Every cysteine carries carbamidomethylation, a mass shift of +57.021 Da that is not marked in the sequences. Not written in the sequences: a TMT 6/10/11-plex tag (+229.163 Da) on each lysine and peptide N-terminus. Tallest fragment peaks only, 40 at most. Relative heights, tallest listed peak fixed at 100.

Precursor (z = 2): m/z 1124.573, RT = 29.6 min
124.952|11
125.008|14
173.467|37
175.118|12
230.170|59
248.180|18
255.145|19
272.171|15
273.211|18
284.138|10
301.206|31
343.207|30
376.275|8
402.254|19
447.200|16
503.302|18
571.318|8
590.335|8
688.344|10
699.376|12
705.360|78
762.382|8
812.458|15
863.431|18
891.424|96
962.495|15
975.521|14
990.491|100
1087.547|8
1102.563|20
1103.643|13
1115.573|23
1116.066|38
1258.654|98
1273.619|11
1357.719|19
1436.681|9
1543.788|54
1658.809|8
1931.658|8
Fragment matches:
y_1 175.118
y_2 272.171
y_3 343.207
y_5 571.318
y_6 699.376
y_7 812.458
y_8 975.521
y_10 1258.654
y_11 1357.719
y_13 1543.788
y_14 1658.809
b_1 301.206
b_2 402.254
b_3 503.302
b_4 590.335
b_5 705.360
b_6 762.382
b_7 891.424
b_8 990.491
b_9 1087.547
b_10 1273.619
b_11 1436.681
y_2-NH3 255.145
a_1 273.211
a_7 863.431
a_8 962.495
prec-H2O++ 1115.573
prec-NH3++ 1116.066
int PW 284.138
int PWY 447.200
int PWYLQ 688.344
whole tag 230.170
Hits:
  ATTSDGEVPWYLQVEAPR (very high)
Calculated monoisotopic mass: 2247.1375 Da
Intensity explained: 87%
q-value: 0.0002
Protein: ATPase synthesis protein 25 (CTHT_0035570, G0S6Z3)
Location: 78-95
Taxon: Chaetomium thermophilum

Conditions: Biological source: Thermochaetoides thermophila. Conditions of this sample: strain: CGMCC 3.17990; material: mycelium; medium: CCM medium; time: 3 days growth; temperature: 30, 50 and 55 °C mixed in one TMT set; fraction: 14. Proteolysis: trypsin. MS2 spectra: HCD, acquired on Q Exactive Plus.